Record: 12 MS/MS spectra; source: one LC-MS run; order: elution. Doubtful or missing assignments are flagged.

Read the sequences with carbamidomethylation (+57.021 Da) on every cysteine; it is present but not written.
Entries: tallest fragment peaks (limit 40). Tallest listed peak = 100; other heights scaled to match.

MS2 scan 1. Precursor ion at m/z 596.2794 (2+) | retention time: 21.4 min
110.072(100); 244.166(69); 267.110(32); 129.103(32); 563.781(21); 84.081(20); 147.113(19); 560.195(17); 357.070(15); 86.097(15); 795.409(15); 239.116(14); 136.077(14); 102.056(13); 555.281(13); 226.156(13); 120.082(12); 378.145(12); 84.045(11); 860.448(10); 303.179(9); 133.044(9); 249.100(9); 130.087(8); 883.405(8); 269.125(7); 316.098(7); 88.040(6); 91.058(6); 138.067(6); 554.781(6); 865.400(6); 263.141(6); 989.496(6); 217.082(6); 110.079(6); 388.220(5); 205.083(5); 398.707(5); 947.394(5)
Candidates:
1. HEEFM(+15.99)VGTPK with an M+1 precursor [80%]
Fragment annotation:
* 84.05 = imm. E-H2O
* 84.08 = imm. K-NH3
* 102.06 = imm. E
* 110.07 = imm. H
* 120.08 = imm. F
* 129.10 = y1-H2O
* 130.09 = y1-NH3
* 147.11 = y1
* 226.16 = y2-H2O
* 239.12 = a2
* 244.17 = y2
* 249.10 = b2-H2O
* 267.11 = b2
* 378.15 = b3-H2O
* 563.78 = p-CH4SO++
* 795.41 = y7
* 860.45 = y8-CH4SO
* 947.39 = b8
* 989.50 = y9-CH4SO

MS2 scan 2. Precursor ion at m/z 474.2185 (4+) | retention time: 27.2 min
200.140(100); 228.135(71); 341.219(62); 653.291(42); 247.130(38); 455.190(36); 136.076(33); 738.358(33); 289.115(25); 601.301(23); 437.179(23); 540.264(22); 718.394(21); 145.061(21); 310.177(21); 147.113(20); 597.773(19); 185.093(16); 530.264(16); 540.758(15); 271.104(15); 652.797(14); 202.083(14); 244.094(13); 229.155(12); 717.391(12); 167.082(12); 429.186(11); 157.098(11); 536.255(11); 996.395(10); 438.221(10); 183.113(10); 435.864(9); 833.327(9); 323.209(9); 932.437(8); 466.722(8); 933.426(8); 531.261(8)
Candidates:
1. SGGSPSVQDFGHHAGYYK [99%]
Fragment annotation:
* 136.08 = imm. Y
* 145.06 = b2
* 147.11 = y1
* 157.10 = internal SP-CO
* 167.08 = internal SP-H2O
* 185.09 = internal SP
* 200.14 = internal VQ-CO
* 202.08 = b3
* 228.14 = internal VQ
* 244.09 = internal QD
* 271.10 = b4-H2O
* 289.12 = b4
* 310.18 = y2
* 429.19 = internal HAGY
* 455.19 = b6-H2O
* 466.72 = y8++
* 530.26 = y4
* 540.26 = y9++
* 597.77 = y10++
* 601.30 = y5
* 652.80 = y11-H2O++
* 653.29 = y11-NH3++
* 738.36 = y6
* 932.44 = y8

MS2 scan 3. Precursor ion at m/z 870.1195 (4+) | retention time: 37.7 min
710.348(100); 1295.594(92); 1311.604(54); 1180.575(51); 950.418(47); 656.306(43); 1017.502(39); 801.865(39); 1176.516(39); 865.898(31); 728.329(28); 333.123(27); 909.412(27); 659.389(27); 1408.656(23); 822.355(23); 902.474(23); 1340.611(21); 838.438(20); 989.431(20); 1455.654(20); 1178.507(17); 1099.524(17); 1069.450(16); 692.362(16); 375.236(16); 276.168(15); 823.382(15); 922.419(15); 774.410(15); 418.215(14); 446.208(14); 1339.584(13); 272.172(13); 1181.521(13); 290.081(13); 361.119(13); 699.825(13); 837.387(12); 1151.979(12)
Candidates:
1. SACEAFRQPEYCCSGAFGSPDTCKPSTYSR with an M+1 precursor [99%]
Fragment annotation:
* 290.08 = internal CE
* 361.12 = internal ACE
* 656.31 = y11++
* 699.83 = y12++
* 710.35 = y6
* 728.33 = y13++
* 801.87 = y14++
* 822.36 = b7
* 837.39 = y15++
* 838.44 = y7
* 865.90 = y16++
* 909.41 = y17++
* 922.42 = a8
* 950.42 = b8
* 989.43 = y18++
* 1069.45 = y19++
* 1099.52 = y9
* 1176.52 = b10
* 1311.60 = y11
* 1339.58 = b11
* 1455.65 = y13

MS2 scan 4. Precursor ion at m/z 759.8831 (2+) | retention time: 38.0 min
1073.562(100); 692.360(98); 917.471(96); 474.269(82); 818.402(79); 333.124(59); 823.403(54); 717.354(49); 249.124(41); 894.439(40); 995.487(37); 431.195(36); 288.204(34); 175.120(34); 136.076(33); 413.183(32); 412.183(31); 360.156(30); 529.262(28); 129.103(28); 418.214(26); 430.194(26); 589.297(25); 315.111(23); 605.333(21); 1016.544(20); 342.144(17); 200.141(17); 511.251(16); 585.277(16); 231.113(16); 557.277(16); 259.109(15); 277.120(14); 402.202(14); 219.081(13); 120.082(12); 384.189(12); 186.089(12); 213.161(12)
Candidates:
1. MSNIGVVTGAN(+0.98)GEIR [99%]
Fragment annotation:
* 175.12 = y1
* 219.08 = b2
* 288.20 = y2
* 315.11 = b3-H2O
* 333.12 = b3
* 474.27 = y4
* 585.28 = b6-NH3
* 589.30 = y5
* 717.35 = y7
* 818.40 = y8
* 917.47 = y9
* 1016.54 = y10
* 1073.56 = y11

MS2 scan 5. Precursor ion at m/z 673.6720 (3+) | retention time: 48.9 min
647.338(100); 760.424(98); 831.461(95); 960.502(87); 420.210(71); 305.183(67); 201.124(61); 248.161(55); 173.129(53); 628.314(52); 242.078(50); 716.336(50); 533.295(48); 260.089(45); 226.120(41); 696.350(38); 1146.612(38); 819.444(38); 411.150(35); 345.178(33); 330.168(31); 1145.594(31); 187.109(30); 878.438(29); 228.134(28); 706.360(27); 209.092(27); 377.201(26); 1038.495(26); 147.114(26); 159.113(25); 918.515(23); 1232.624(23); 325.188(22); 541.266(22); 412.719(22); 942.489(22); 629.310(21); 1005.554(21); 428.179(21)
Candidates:
1. GSDISVVGASGQEALNIDGTK with an M+1 precursor [99%]
Fragment annotation:
* 147.11 = y1
* 159.11 = internal SV-CO
* 173.13 = internal IS-CO
* 187.11 = internal SV
* 201.12 = internal IS
* 228.13 = internal LN
* 242.08 = b3-H2O
* 248.16 = y2
* 260.09 = b3
* 305.18 = y3
* 420.21 = y4
* 533.30 = y5
* 541.27 = b6-H2O
* 647.34 = y6
* 760.42 = y7
* 831.46 = y8
* 942.49 = y9-H2O
* 960.50 = y9
* 1145.59 = y11
* 1232.62 = y12

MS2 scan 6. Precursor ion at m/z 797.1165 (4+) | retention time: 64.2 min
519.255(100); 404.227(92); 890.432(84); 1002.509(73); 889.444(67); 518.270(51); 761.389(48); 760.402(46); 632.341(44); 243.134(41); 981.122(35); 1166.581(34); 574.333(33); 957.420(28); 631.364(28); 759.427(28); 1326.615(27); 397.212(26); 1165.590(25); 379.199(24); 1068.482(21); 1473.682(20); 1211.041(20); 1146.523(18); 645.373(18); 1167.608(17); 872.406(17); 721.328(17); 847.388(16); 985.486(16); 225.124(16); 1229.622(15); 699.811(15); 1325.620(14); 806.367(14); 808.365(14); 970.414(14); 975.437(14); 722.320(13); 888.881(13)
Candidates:
1. EIATMFAHFTHETGHFCYIEEIN(+0.98)GATR with an M+2 precursor [65%]
2. EIATMFAHFTHETGHFCYIEEINGATR with an M+3 precursor [20%]
The extra dalton could be deamidation or an isotope peak.
Fragment annotation (best match):
* 225.12 = b2-H2O
* 243.13 = b2
* 397.21 = b4-H2O
* 404.23 = y4
* 519.26 = y5
* 632.34 = y6
* 761.39 = y7
* 808.37 = b20+++
* 872.41 = y8-H2O
* 890.43 = y8
* 957.42 = y24+++
* 981.12 = y25+++
* 985.49 = y9-H2O
* 1068.48 = y18++
* 1166.58 = y10
* 1326.62 = y11
* 1473.68 = y12

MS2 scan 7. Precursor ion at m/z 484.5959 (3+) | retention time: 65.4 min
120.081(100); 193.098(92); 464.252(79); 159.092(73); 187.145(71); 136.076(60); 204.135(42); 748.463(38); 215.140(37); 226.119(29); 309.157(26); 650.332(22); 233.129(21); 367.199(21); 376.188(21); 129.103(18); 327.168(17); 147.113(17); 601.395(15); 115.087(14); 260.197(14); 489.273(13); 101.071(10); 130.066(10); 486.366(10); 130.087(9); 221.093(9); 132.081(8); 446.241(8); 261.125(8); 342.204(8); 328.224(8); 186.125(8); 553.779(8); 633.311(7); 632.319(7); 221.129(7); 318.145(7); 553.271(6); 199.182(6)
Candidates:
1. TLLPQTFWPYGK with an M+1 precursor [98%]
Fragment annotation:
* 101.07 = imm. Q
* 120.08 = imm. F
* 129.10 = y1-H2O
* 130.09 = y1-NH3
* 136.08 = imm. Y
* 147.11 = y1
* 159.09 = imm. W
* 186.13 = y2-H2O
* 187.15 = a2
* 193.10 = internal YG-CO
* 204.14 = y2
* 215.14 = b2
* 221.09 = internal YG
* 226.12 = internal PQ
* 233.13 = internal PY-CO
* 261.13 = internal PY
* 309.16 = internal PQT-H2O
* 318.15 = internal PYG
* 327.17 = internal PQT
* 328.22 = b3
* 367.20 = y3
* 446.24 = y4-H2O
* 464.25 = y4
* 633.31 = y5-NH3
* 650.33 = y5

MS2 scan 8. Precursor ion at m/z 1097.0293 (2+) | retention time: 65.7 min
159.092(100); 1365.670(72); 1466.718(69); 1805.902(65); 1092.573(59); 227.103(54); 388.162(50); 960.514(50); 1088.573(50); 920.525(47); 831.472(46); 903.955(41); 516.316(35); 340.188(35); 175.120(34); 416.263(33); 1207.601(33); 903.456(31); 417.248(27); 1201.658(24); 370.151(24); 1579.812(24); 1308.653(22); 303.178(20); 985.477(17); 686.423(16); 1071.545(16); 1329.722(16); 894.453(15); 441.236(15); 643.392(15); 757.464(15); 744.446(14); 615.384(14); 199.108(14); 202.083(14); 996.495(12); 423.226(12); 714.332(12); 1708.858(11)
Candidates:
1. NSWPELTGTN(+0.98)GDYAAVVIER [99%]
Fragment annotation:
* 159.09 = imm. W
* 175.12 = y1
* 199.11 = internal PE-CO
* 202.08 = b2
* 227.10 = internal PE
* 340.19 = internal PEL
* 370.15 = b3-H2O
* 388.16 = b3
* 417.25 = y3
* 441.24 = internal PELT
* 516.32 = y4
* 615.38 = y5
* 686.42 = y6
* 757.46 = y7
* 894.45 = y17-H2O++
* 903.46 = y17++
* 903.96 = y17++ isotope
* 920.53 = y8
* 996.50 = y18++
* 1092.57 = y10
* 1207.60 = y11
* 1308.65 = y12
* 1365.67 = y13
* 1466.72 = y14
* 1579.81 = y15
* 1708.86 = y16
* 1805.90 = y17

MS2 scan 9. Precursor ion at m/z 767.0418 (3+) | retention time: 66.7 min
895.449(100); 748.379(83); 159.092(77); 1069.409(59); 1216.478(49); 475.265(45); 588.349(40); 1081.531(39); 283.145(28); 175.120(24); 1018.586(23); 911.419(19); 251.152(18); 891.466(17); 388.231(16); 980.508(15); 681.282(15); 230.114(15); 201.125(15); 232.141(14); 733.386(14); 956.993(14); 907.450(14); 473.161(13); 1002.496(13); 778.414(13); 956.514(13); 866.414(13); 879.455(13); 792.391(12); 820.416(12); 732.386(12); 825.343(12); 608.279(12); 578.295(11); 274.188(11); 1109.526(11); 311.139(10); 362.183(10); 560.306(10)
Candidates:
1. TQQSN(+0.98)GTLSLDTATFTAALNDK with an M+1 precursor [55%]
Fragment annotation:
* 230.11 = b2
* 560.31 = y5
* 732.39 = y7
* 733.39 = y7 isotope
* 879.46 = y8
* 980.51 = y9

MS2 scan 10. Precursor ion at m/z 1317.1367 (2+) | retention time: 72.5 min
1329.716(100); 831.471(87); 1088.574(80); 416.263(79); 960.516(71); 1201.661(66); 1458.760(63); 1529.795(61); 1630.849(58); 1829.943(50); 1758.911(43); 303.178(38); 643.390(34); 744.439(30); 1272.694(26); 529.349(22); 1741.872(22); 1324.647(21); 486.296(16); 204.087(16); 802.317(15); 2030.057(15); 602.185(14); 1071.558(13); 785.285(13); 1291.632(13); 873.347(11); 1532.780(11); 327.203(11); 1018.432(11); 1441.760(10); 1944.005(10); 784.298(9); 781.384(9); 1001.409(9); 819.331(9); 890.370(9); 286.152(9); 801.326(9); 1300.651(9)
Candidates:
1. NANDGMSLAQTAEGALQESTNILQR with an M+1 precursor [90%]
Fragment annotation:
* 286.15 = y2-NH3
* 303.18 = y2
* 416.26 = y3
* 529.35 = y4
* 643.39 = y5
* 744.44 = y6
* 831.47 = y7
* 960.52 = y8
* 1088.57 = y9
* 1201.66 = y10
* 1272.69 = y11
* 1329.72 = y12
* 1458.76 = y13
* 1529.80 = y14
* 1630.85 = y15
* 1741.87 = y16-NH3
* 1758.91 = y16
* 1829.94 = y17
* 2030.06 = y19

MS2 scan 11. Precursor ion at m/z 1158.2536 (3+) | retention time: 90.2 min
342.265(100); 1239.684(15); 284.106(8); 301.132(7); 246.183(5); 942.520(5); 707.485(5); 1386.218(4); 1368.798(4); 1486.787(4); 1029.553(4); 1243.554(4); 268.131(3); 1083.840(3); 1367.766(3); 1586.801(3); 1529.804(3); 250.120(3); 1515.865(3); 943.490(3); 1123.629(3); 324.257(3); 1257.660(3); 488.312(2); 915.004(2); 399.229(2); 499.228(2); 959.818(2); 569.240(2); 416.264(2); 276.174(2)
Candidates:
1. WNPTSIEEVDENEVEALFKPLSPEVEELKV with an M+3 precursor [85%]
2. WNPTSIEEVDEN(+0.98)EVEALFKPLSPEVEELKV with an M+2 precursor [5%]
The extra dalton could be deamidation or an isotope peak.
Fragment annotation (best match):
* 246.18 = y2
* 284.11 = b2-NH3
* 301.13 = b2
* 399.23 = internal PTSI
* 488.31 = y4
* 499.23 = b4
* 569.24 = b5-NH3
* 942.52 = y8
* 1029.55 = y9
* 1239.68 = y11
* 1367.77 = y12
* 1386.22 = y24++

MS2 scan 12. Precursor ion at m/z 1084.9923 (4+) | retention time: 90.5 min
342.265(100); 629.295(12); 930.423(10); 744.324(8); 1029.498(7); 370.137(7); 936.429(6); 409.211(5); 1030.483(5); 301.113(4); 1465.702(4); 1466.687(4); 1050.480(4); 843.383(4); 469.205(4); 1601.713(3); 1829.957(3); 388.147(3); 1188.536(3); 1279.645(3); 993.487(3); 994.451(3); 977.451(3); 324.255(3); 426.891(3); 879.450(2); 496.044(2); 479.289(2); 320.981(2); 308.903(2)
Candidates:
1. DGQSVEGSIHGVSGSGFTQMFEIDYQN(+0.98)GEHIVSVDGYFDK [85%]
Fragment annotation:
* 301.11 = b3
* 370.14 = b4-H2O
* 388.15 = b4
* 409.21 = y3
* 469.21 = b5-H2O
* 629.30 = y5
* 744.32 = y6
* 843.38 = y7
* 930.42 = y8
* 936.43 = y16++
* 1029.50 = y9
* 1050.48 = y18++
* 1188.54 = y20++
* 1279.65 = y11
* 1465.70 = y13
* 1601.71 = b17

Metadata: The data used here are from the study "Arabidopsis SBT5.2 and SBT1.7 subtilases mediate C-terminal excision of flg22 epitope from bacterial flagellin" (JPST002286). The study sought Arabidopsis apoplastic proteases that cleave bacterial flagellin at the C-terminus of the flg22 epitope. Proteins secreted into submerged culture medium were separated by native two-dimensional electrophoresis, active gel pieces were found with a fluorescence-quenching substrate and identified by in-gel digestion proteomics. Flagellin digests made with medium from wild-type and subtilase mutant plants were compared, and the leaf apoplast proteome was compared with the submerged culture medium proteome. Conditions of this sample: organism: Arabidopsis thaliana; strain: Columbia; material: submerged culture medium; genotype: wild type; medium: B5 liquid medium with 1% sucrose; extract: Lys-C/trypsin digest. Cleavage enzyme: trypsin. MS/MS on Q Exactive, fragmentation by HCD.